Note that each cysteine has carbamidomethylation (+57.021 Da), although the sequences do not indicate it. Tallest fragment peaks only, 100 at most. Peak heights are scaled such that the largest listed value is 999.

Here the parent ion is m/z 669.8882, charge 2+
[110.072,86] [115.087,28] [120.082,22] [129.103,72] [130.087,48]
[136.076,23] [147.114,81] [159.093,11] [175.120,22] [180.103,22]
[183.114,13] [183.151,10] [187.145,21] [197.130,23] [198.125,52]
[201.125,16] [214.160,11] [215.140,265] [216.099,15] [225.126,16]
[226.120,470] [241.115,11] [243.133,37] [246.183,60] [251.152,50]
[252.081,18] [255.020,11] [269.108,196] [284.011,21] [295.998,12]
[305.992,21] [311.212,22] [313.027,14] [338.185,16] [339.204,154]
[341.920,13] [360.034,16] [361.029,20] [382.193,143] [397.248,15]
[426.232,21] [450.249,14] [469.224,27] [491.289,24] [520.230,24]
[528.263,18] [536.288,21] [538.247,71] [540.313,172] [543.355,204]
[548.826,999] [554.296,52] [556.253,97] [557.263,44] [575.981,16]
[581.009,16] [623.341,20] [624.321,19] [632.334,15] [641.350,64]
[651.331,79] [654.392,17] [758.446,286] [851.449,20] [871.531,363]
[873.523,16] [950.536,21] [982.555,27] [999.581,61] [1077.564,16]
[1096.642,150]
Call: EIPQISQPSIVK, probability 99%
PTMs: none; Calculated monoisotopic mass: 1337.7555 Da; Precursor error: +4.8 ppm; Taxon: Homo sapiens; Measured neutral mass: 1337.762 Da
Assigned peaks: y1 at 147.114; y2 at 246.183; y5 at 543.355; y7 at 758.446; y8 at 871.531; y9 at 999.581; y10 at 1096.642; y10^2+ at 548.826; b2 at 243.133; y1-H2O at 129.103; y1-NH3 at 130.087; y6-NH3 at 654.392; y9-NH3 at 982.555; y9-H2O^2+ at 491.289; y10-NH3^2+ at 540.313; b2-H2O at 225.126; a2 at 215.140; internal IS-H2O at 183.114; internal PQ-CO at 198.125; internal IS at 201.125; internal SQ at 216.099; internal PQ at 226.120; internal IPQ at 339.204; internal PSIV at 397.248; internal PQISQ at 554.296

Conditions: The sample was obtained from Homo sapiens. Spectra were acquired by HCD fragmentation.